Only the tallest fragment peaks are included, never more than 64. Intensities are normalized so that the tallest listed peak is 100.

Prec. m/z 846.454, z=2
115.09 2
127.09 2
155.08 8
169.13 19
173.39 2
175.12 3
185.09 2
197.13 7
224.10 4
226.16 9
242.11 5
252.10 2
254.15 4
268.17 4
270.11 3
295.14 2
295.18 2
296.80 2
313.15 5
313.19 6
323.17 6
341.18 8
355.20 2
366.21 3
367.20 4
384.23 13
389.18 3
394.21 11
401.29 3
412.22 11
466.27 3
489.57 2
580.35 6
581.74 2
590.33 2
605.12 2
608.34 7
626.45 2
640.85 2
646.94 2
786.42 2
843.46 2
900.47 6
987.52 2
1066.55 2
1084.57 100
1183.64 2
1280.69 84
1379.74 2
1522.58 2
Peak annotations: y1 (175.12); y3 (401.29); y7 (843.46); y8 (900.47); y9 (987.52); y10 (1084.57); y11 (1183.64); y12 (1280.69); y12++ (640.85); b4 (313.15); b5 (412.22); b7 (608.34); y10-H2O (1066.55); b4-H2O (295.14); b5-H2O (394.21); b7-H2O (590.33); a5 (384.23); a7 (580.35); int(GP-CO) (127.09); int(GP) (155.08); int(PV-CO) (169.13); int(PS) (185.09); int(PV) (197.13); int(SGP-H2O) (224.10); int(SGP) (242.11); int(GPV) (254.15); int(SGPV) (341.18)
Potential peptides:
* ASGPVPVPSGPSEELLR | very high
Modifications: none; Elemental formula: C74H122N20O25; Calculated monoisotopic mass: 1690.8890 Da; Matched intensity: 82%; Bond coverage: 9 of 16; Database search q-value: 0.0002; Precursor neutral mass: 1690.893 Da

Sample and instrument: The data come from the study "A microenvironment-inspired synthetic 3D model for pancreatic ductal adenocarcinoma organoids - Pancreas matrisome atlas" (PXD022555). The sample originates from Mus musculus. Atlas of the normal mouse pancreas matrisome, built to inform a synthetic 3D matrix for pancreatic ductal adenocarcinoma organoids. Extracellular matrix proteins from normal pancreata of 10 C57BL/6 mice were profiled by label-free LC-MS/MS. Conditions of this sample: strain: C57BL/6; material: pancreas; health: normal; extract: extracellular matrix proteins. Proteins were digested with trypsin. The instrument was Q Exactive HF-X.